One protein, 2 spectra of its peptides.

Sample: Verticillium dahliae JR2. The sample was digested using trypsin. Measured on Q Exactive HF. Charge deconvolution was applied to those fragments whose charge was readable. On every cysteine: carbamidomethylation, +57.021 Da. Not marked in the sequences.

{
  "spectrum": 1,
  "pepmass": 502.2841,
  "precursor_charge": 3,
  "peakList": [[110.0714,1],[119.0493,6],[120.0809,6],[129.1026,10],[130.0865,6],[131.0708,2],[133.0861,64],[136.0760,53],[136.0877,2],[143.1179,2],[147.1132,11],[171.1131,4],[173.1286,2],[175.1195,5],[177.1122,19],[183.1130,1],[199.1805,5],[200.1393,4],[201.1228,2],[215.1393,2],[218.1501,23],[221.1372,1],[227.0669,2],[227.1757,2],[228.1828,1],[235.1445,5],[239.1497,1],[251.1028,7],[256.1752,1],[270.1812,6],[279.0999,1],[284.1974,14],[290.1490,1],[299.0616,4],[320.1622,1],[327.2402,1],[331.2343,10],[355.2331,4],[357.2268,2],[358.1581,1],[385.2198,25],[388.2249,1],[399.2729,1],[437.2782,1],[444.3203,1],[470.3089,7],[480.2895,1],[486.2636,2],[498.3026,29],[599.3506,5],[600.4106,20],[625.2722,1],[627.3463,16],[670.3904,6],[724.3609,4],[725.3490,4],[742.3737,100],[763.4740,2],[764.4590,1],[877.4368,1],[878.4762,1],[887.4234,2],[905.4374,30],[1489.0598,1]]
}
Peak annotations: 147.1132 is y1 | 218.1501 is y2 | 331.2343 is y3 | 444.3203 is y4 | 600.4106 is y6 | 763.4740 is y7 | 256.1752 is b2 | 385.2198 is b3 | 498.3026 is b4 | 627.3463 is b5 | 742.3737 is b6 | 905.4374 is b7 | 129.1026 is y1-18 | 130.0865 is y1-17 | 200.1393 is y2-18 | 201.1228 is y2-17 | 239.1497 is b2-17 | 120.0809 is b2-17^2+ | 480.2895 is b4-18 | 724.3609 is b6-18 | 725.3490 is b6-17 | 887.4234 is b7-18 | 228.1828 is a2 | 357.2268 is a3 | 470.3089 is a4 | 599.3506 is a5 | 877.4368 is a7 | 143.1179 is int. GL-28 | 171.1131 is int. GL | 199.1805 is int. LI-28 | 227.1757 is int. LI | 251.1028 is int. DY-28 | 270.1812 is int. VGL | 279.0999 is int. DY | 284.1974 is int. GLI | 320.1622 is int. YVG | 355.2331 is int. GLIA | 358.1581 is int. LED | 136.0760 is imm(Y)
Likeliest peptide: RVELEDYVGLIAK, probability 99%

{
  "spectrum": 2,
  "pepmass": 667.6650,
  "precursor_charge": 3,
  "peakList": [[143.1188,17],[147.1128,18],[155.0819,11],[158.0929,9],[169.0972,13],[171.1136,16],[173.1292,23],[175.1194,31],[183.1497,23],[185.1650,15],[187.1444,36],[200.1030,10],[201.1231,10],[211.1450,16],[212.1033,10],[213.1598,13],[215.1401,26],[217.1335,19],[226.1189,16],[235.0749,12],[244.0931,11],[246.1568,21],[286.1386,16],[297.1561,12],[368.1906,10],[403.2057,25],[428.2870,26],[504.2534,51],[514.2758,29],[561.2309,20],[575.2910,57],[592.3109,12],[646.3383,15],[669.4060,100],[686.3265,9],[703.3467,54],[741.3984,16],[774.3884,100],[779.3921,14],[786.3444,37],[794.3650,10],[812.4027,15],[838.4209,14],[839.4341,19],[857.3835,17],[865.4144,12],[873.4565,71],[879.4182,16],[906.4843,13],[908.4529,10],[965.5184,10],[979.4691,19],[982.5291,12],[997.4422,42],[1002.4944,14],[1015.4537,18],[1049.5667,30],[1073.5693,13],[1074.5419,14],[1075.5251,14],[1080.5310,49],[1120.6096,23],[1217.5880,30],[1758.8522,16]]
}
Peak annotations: 175.1194 is y1 | 403.2057 is y5 | 504.2534 is y6 | 575.2910 is y7 | 703.3467 is y8 | 774.3884 is y9 | 873.4565 is y10 | 1073.5693 is y12 | 235.0749 is b2 | 561.2309 is b6 | 786.3444 is b9 | 857.3835 is b10 | 1015.4537 is b12 | 158.0929 is y1-17 | 686.3265 is y8-17 | 997.4422 is b12-18 | 646.3383 is precursor-64^3+ | 200.1030 is int. GAA | 226.1189 is int. GPA | 297.1561 is int. APGA | 368.1906 is int. PGAAA
Likeliest peptide: M(+15.99)STGPAPGAAASIVAQATGGGGR, probability 99%

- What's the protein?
  Fimbrin (BJF96_g999, A0A2J8DWM2).

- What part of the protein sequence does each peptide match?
  RVELEDYVGLIAK (70-82), MSTGPAPGAAASIVAQATGGGGR (93-115).

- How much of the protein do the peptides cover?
  Residues covered: 36; residues in the protein: 649; coverage: 6%.